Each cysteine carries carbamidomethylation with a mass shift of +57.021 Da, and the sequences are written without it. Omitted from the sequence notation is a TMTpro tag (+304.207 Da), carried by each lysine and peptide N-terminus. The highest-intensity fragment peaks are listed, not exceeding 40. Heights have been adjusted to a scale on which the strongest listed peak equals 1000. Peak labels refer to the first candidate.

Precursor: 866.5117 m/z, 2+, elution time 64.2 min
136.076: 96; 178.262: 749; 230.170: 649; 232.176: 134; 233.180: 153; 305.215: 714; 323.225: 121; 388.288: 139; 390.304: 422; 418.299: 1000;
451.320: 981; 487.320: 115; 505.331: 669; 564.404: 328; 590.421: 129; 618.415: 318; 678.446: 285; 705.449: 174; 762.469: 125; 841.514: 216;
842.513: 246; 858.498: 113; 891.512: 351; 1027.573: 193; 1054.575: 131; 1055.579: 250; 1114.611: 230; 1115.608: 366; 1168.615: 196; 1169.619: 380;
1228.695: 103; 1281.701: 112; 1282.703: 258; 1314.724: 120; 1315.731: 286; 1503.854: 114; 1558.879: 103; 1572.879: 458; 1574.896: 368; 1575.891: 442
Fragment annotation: 136.076 (imm. Y), 305.215 (tag ion), 390.304 (a1), 418.299 (b1), 451.320 (y1), 487.320 (b2-H2O), 505.331 (b2), 564.404 (y2), 590.421 (a3), 618.415 (b3), 678.446 (y3), 705.449 (b4), 762.469 (b5), 841.514 (y4), 891.512 (b6), 1027.573 (y6), 1054.575 (b7), 1114.611 (y7), 1168.615 (b8), 1281.701 (b9), 1314.724 (y9)
Ranked matches: {"LSISGEYNLK": 0.99}
PTMs: only the fixed ones | Formula: C66[13C]14H132N14[15N]4O23 | Calculated monoisotopic mass: 1731.0064 Da | Precursor error: +1.4 ppm | Bonds covered: 9 of 9 | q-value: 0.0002 | Precursor neutral mass: 1731.009 Da | Residues whose order the peaks leave open: none

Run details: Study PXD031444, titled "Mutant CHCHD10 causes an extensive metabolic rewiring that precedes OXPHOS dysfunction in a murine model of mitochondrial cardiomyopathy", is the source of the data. Organism(s): Mus musculus. Sample details: material: heart. Proteins were digested with trypsin. Recorded with HCD fragmentation (instrument: Orbitrap Fusion Lumos).